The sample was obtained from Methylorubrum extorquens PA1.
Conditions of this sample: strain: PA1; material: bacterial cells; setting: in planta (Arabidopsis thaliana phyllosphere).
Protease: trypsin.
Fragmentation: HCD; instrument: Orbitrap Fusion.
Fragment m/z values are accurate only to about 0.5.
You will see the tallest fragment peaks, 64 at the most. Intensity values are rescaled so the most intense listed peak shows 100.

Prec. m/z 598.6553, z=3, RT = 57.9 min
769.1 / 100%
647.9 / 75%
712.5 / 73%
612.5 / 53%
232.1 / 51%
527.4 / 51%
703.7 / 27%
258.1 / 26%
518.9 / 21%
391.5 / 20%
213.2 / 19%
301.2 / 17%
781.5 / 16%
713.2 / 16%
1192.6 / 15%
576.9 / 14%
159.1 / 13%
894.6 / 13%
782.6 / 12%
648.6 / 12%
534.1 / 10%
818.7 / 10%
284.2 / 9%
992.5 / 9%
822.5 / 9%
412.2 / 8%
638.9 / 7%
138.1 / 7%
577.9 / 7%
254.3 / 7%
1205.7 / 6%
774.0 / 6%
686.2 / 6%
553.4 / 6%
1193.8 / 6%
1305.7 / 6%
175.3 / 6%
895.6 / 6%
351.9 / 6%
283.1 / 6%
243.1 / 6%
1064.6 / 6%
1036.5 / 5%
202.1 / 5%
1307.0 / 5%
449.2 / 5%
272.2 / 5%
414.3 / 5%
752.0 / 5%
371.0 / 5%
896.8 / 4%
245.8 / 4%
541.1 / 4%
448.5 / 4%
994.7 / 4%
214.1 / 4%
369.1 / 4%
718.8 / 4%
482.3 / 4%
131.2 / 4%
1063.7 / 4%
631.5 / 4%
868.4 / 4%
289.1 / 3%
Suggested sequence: SAVLEAAVPAPLRDGDGR
Estimated confidence: 99%
PTMs: none; Monoisotopic mass: 1792.9432 Da; Matched intensity: 58%; Bond coverage: 9 of 17; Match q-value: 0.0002; Neutral mass: 1792.944 Da; Order taken from the database: S1-A2, P9-D16
Peak identities:
769.1 / 100% y15++
647.9 / 75% y13++
712.5 / 73% y14++
612.5 / 53% y12++
232.1 / 51% y2
527.4 / 51% y10++
703.7 / 27% y14-H2O++ or y14-NH3++
258.1 / 26% b3
518.9 / 21% ?
391.5 / 20% ?
213.2 / 19% ?
301.2 / 17% ?
781.5 / 16% ?
713.2 / 16% ?
1192.6 / 15% ?
576.9 / 14% y11++
159.1 / 13% b2
894.6 / 13% ?
782.6 / 12% ?
648.6 / 12% ?
534.1 / 10% ?
818.7 / 10% y16++
284.2 / 9% ?
992.5 / 9% ?
822.5 / 9% ?
412.2 / 8% ?
638.9 / 7% ?
138.1 / 7% ?
577.9 / 7% ?
254.3 / 7% ?
1205.7 / 6% ?
774.0 / 6% ?
686.2 / 6% ?
553.4 / 6% b6-H2O
1193.8 / 6% ?
1305.7 / 6% ?
175.3 / 6% y1
895.6 / 6% ?
351.9 / 6% ?
283.1 / 6% ?
243.1 / 6% ?
1064.6 / 6% ?
1036.5 / 5% y10-NH3
202.1 / 5% ?
1307.0 / 5% ?
449.2 / 5% ?
272.2 / 5% ?
414.3 / 5% ?
752.0 / 5% ?
371.0 / 5% ?
896.8 / 4% ?
245.8 / 4% ?
541.1 / 4% ?
448.5 / 4% ?
994.7 / 4% ?
214.1 / 4% ?
369.1 / 4% ?
718.8 / 4% ?
482.3 / 4% b5-H2O
131.2 / 4% a2
1063.7 / 4% ?
631.5 / 4% ?
868.4 / 4% y8-NH3
289.1 / 3% ?